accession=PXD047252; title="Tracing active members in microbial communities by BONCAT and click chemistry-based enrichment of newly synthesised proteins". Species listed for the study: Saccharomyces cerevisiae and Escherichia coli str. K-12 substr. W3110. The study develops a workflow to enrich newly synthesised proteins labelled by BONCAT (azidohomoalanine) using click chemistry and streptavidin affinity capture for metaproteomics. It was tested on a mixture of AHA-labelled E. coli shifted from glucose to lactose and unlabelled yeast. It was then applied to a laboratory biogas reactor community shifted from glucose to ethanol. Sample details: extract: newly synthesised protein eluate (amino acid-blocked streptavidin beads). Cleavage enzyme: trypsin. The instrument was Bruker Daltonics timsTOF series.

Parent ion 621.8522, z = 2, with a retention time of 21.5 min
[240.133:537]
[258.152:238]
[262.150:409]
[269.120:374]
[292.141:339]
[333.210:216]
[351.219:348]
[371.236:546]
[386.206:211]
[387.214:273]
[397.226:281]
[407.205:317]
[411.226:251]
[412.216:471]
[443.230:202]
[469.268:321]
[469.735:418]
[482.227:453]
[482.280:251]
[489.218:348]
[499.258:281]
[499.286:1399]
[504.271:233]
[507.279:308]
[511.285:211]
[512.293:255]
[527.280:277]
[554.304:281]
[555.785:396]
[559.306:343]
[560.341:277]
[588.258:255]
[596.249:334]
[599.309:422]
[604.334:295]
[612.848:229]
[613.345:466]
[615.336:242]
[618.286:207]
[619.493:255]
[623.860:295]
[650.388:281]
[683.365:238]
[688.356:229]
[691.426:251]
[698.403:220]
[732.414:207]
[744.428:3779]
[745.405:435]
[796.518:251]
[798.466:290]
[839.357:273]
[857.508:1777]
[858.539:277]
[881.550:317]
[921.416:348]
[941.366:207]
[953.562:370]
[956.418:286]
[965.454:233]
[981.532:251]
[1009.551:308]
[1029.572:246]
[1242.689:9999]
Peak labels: y7 744.428; y8 857.508; b5 499.286; internal PSIN 412.216; precursor-NH3(2+) 613.345; b10 1009.551; y5 560.341; b7 683.365; precursor-H2O(2+) 612.848; y3 333.210; b4 386.206; internal PSINV 511.285
Hits:
#1 GAEKIPSINVSK (prob. 45%)
#2 another sequence or form (prob. 55%)
Measured neutral mass: 1241.690 Da